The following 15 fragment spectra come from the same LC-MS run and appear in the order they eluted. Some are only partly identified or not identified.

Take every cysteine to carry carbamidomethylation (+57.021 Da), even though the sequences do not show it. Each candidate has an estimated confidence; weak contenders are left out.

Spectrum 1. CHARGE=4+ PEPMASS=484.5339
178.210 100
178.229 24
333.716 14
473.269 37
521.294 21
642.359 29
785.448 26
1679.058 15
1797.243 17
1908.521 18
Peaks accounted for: 473.269 y5, 521.294 y12++, 785.448 y8
Plausible peptides: {"K[GG]KPQKVAGGAAPSKPASAK": "20%", "KK[GG]PQKVAGGAAPSKPASAK": "20%", "KKPQK[GG]VAGGAAPSKPASAK": "20%"}
Observed mass: 1934.106 Da

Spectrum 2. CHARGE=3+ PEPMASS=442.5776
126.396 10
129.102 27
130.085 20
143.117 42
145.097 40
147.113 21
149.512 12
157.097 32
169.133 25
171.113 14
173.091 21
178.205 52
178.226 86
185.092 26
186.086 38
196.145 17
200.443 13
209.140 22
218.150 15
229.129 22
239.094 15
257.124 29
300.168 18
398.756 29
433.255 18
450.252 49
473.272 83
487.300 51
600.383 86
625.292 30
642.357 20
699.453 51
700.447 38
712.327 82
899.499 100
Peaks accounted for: 129.102 y1-H2O, 130.085 y1-NH3, 143.117 a2, 147.113 y1, 171.113 b2, 186.086 int. AGG, 218.150 y2, 257.124 int. AGGA, 450.252 y8++, 473.272 y5, 899.499 y8
Plausible peptides: {"VAGGAAPSK[GG]PASAK": "90%"}
Precursor mass error: +0.8 ppm; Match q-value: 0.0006; Protein: Nucleolar and coiled-body phosphoprotein 1 (NOLC1, Q14978); Location: 497-510; Protein's organism: Homo sapiens; Observed mass: 1324.711 Da; Order taken from the database: V1-A2, G3-A6, P7-K9, P10-S12

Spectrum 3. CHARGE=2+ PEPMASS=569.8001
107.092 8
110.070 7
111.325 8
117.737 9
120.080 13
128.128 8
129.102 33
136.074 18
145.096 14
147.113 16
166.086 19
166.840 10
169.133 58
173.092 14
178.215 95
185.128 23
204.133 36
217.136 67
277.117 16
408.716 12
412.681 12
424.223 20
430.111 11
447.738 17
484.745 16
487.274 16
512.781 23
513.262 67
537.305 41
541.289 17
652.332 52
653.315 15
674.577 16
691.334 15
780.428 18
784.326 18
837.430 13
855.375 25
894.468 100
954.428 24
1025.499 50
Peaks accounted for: 129.102 y1-H2O, 136.074 Imm-Y, 147.113 y1, 204.133 y2, 217.136 a2, 424.223 y4, 447.738 y7++, 487.274 b3, 513.262 y8++, 537.305 y5, 652.332 y6, 894.468 y7, 1025.499 y8
Plausible peptides: {"LMK[GG]DLGYGK": "99%"}
Precursor mass error: +0.4 ppm; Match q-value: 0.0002; Protein: ATPase WRNIP1 (WRNIP1, Q96S55); Location: 625-633; Protein's organism: Homo sapiens; Observed mass: 1137.586 Da; Order taken from the database: G6-Y7

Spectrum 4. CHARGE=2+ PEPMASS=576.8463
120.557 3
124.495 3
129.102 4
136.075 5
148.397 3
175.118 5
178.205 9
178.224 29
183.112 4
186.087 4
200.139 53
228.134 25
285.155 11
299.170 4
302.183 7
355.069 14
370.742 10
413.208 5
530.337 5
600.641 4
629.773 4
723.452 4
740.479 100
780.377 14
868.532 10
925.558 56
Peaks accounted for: 175.118 y1, 186.087 int. GQ, 200.139 a2, 228.134 b2, 285.155 b3, 299.170 int. LGQ, 370.742 y5++, 413.208 b4, 530.337 y3, 723.452 y5-NH3, 740.479 y5, 868.532 y6, 925.558 y7
Plausible peptides: {"NLGQPIK[GG]IR": "99%"}
Precursor mass error: +0.5 ppm; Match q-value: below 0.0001; Protein: Heat shock 70 kDa protein 4 (HSPA4, P34932); Location: 680-688; Protein's organism: Homo sapiens; Observed mass: 1151.678 Da; Order taken from the database: N1-L2, P5-I6, K7-I8

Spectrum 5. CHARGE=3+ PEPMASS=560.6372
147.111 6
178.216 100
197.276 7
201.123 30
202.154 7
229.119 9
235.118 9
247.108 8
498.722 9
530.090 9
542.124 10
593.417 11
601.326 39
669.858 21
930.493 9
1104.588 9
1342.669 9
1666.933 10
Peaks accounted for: 147.111 y1, 201.123 a2, 229.119 b2, 601.326 y9++, 669.858 y10++, 1104.588 y8
Plausible peptides: {"DLLHPSLEEEK[GG]KK": "50%", "DLLHPSLEEEKK[GG]K": "40%"}
Protein: Ribosomal protein eS27-like (RPS27L, Q71UM5); Location: 6-18; Protein's organism: Homo sapiens; Observed mass: 1678.890 Da

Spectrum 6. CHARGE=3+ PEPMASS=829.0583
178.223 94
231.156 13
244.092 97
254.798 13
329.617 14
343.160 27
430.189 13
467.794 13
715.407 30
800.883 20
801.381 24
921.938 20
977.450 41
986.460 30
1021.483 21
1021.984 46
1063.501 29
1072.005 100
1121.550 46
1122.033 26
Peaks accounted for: 244.092 b2, 343.160 b3, 715.407 y6, 800.883 y13++, 801.381 y13++ iso1, 921.938 y15++, 977.450 y16-NH3++, 1021.483 y17++, 1021.984 y17++ iso1, 1063.501 y18-NH3++, 1072.005 y18++, 1121.550 y19++
Plausible peptides: {"DQVTAQEIFQDNHEDGPTAK[GG]K": "70%", "DQVTAQEIFQDNHEDGPTAKK[GG]": "15%"}
Protein: X-ray repair cross-complementing protein 5 (XRCC5, P13010); Location: 546-566; Protein's organism: Homo sapiens; Observed mass: 2484.153 Da

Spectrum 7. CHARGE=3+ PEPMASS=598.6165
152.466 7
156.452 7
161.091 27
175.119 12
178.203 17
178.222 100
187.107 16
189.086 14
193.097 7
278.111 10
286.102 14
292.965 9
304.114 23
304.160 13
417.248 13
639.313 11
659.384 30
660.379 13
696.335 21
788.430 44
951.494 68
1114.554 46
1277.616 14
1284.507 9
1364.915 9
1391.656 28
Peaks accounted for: 161.091 a2, 175.119 y1, 189.086 b2, 278.111 int. GGY, 286.102 b3-H2O, 304.114 b3, 304.160 y2, 417.248 y3, 639.313 y8++, 659.384 y4, 696.335 y10++, 788.430 y5, 951.494 y6, 1114.554 y7, 1277.616 y8, 1391.656 y10
Plausible peptides: {"TSDVGGYYYEK[GG]IER": "99%"}
Precursor mass error: +0.5 ppm; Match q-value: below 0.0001; Protein: Microtubule-associated protein 1B (MAP1B, P46821); Location: 1898-1911; Protein's organism: Homo sapiens; Observed mass: 1792.828 Da; Order taken from the database: T1-S2

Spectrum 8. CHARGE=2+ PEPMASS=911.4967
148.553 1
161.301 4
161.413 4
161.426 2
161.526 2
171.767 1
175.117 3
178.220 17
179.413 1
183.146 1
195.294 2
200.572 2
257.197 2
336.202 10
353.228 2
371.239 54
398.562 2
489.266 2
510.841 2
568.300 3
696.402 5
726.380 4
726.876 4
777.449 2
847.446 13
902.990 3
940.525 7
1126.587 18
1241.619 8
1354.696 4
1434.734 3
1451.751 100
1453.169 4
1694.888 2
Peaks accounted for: 175.117 y1, 353.228 b2-H2O, 371.239 b2, 696.402 b5, 726.380 y12++, 726.876 y12++ iso1, 847.446 y13++, 902.990 parent-NH3++, 940.525 y7, 1126.587 y9, 1241.619 y10, 1354.696 y11, 1434.734 y12-NH3, 1451.751 y12
Plausible peptides: {"KK[GG]PLDGEYFTLQIR": "55%", "K[GG]KPLDGEYFTLQIR": "45%"}
Protein: Cellular tumor antigen p53 (TP53, P04637); Location: 320-333; Protein's organism: Homo sapiens; Observed mass: 1820.979 Da

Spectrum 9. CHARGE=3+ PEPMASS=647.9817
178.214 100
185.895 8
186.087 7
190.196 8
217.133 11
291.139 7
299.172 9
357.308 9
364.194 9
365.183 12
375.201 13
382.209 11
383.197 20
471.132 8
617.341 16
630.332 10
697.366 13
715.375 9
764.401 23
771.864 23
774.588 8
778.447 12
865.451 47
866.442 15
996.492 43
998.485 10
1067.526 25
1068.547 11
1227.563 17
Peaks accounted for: 186.087 b2, 299.172 b3, 375.201 y3, 382.209 b4-H2O, 383.197 b4-NH3, 617.341 y4, 697.366 b7-H2O, 715.375 b7, 764.401 y5, 771.864 y12++, 865.451 y6, 996.492 y7, 1067.526 y8, 1227.563 y9
Plausible peptides: {"QGLTPFACAMTFK[GG]NNK": "99%"}
Precursor mass error: -0.2 ppm; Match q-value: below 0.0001; Protein: Rabankyrin-5 (ANKFY1, Q9P2R3); Location: 836-851; Protein's organism: Homo sapiens; Observed mass: 1940.923 Da; Order taken from the database: Q1-G2, P5-A7, N14-K16

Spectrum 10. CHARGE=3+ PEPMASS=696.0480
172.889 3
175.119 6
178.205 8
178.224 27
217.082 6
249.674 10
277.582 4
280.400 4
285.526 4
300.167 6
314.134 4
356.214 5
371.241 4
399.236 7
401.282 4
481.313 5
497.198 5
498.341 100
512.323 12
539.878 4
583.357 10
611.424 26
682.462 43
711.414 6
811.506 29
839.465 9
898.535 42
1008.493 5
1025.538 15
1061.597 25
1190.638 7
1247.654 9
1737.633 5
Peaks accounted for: 175.119 y1, 217.082 int. SE, 249.674 y4++, 300.167 b2, 356.214 b6++, 371.241 a3, 399.236 b3, 401.282 y3, 481.313 y4-NH3, 498.341 y4, 512.323 b4, 583.357 b5, 611.424 y5, 682.462 y6, 711.414 b6, 811.506 y7, 839.465 b7, 898.535 y8, 1025.538 b9, 1061.597 y9, 1190.638 y10, 1247.654 y11
Plausible peptides: {"GK[GG]VLAQQGEYSEAIPILR": "99%"}
Precursor mass error: +0.2 ppm; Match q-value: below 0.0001; Protein: Peptidyl-prolyl cis-trans isomerase FKBP8 (FKBP8, Q14318); Location: 313-330; Protein's organism: Homo sapiens; Observed mass: 2085.122 Da; Order taken from the database: G1-K2

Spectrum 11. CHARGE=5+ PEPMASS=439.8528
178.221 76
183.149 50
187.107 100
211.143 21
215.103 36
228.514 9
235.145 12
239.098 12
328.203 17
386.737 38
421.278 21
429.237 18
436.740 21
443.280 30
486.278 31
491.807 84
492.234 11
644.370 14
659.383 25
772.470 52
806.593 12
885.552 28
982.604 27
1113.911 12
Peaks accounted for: 183.149 int. PI-CO, 187.107 a2, 211.143 int. PI, 215.103 b2, 328.203 y8+++, 386.737 y6++, 421.278 int. PIPL, 443.280 y7++, 491.807 y8++, 659.383 y5, 772.470 y6, 885.552 y7, 982.604 y8
Plausible peptides: {"DVVYK[GG]HFPIPLINRLEK": "90%"}
Precursor mass error: +0.6 ppm; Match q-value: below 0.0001; Protein: E3 ubiquitin-protein ligase RNF213 (RNF213, Q63HN8); Location: 3155-3171; Protein's organism: Homo sapiens; Observed mass: 2194.228 Da; Order taken from the database: D1-V2, V3-I9, N13-K17

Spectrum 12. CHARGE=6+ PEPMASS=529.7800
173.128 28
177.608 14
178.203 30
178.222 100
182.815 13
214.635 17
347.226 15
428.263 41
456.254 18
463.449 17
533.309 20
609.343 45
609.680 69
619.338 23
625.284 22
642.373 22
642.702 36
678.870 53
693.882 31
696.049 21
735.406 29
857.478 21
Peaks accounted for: 347.226 y3, 428.263 a4, 456.254 b4, 533.309 y14+++, 609.343 y16+++, 609.680 y16+++ iso1, 625.284 b9++, 642.373 y17+++, 642.702 y17+++ iso1, 678.870 y12++, 735.406 y13++
Plausible peptides: {"KQQAK[GG]FDECVLDKLGWVRPDLGELSK": "55%", "K[GG]QQAKFDECVLDKLGWVRPDLGELSK": "20%", "KQQAKFDECVLDK[GG]LGWVRPDLGELSK": "10%"}
Protein: NADH dehydrogenase [ubiquinone] 1 alpha subcomplex subunit 8 (NDUFA8, P51970); Location: 102-127; Protein's organism: Homo sapiens; Observed mass: 3172.636 Da

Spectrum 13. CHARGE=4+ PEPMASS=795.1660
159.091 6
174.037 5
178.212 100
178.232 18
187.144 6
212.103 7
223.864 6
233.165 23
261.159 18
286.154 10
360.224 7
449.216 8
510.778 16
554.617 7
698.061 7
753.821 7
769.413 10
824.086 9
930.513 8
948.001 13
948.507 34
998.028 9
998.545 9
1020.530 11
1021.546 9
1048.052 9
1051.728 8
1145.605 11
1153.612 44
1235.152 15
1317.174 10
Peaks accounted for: 159.091 Imm-W, 212.103 int. PN, 233.165 a2, 261.159 b2, 286.154 y2-H2O, 360.224 b3, 449.216 y3-H2O, 510.778 y7++, 769.413 y18+++, 948.001 y14++, 1020.530 y7, 1048.052 y16++, 1153.612 y18++, 1235.152 y19++
Plausible peptides: {"FIVWYYPNTVYVDRDILPK[GG]TLYER": "90%"}
Precursor mass error: +0.4 ppm; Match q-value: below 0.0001; Protein: Intraflagellar transport protein 80 homolog (IFT80, Q9P2H3); Location: 529-552; Protein's organism: Homo sapiens; Observed mass: 3176.635 Da; Order taken from the database: F1-I2, W4-Y5, P7-N8, T9-V10, Y11-L17, P18-R24

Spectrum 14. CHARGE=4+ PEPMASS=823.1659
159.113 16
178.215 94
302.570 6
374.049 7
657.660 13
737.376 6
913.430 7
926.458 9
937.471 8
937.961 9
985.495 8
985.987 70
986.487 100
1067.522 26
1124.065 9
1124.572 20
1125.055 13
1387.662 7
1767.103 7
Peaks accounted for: 159.113 a2, 657.660 y16+++, 926.458 b10-H2O, 937.471 y15++, 985.987 y16++, 986.487 y16++ iso1, 1067.522 y17++, 1124.065 y18++, 1124.572 y18++ iso1
Plausible peptides: {"SVNSLDGLASVLYPGCDTLDKVFTYAK[GG]NK": "30%", "SVNSLDGLASVLYPGCDTLDK[GG]VFTYAKNK": "20%", "SVNSLDGLASVLYPGCDTLDKVFTYAKNK[GG]": "5%"}
Observed mass: 3288.634 Da

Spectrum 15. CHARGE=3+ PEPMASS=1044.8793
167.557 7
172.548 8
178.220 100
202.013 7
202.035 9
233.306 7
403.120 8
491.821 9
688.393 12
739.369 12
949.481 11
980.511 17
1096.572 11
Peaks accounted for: 739.369 b7, 949.481 y7, 980.511 b9, 1096.572 y8
Plausible peptides: {"THTSQAILQPVLAAEDFTIFK[GG]AMMVQK": "55%"}
Observed mass: 3131.616 Da

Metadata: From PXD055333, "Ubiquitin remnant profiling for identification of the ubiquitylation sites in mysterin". Organism: Homo sapiens. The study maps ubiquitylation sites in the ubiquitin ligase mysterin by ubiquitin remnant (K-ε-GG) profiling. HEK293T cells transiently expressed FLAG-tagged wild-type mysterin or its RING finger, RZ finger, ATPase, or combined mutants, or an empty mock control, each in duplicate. Experimental condition: strain: HEK293T; material: cells; genotype: mysterin wild type overexpression; extract: K-ε-GG ubiquitin remnant peptide enrichment. Digestion of the proteins employed trypsin. Spectra were recorded on Orbitrap Fusion Lumos using HCD fragmentation.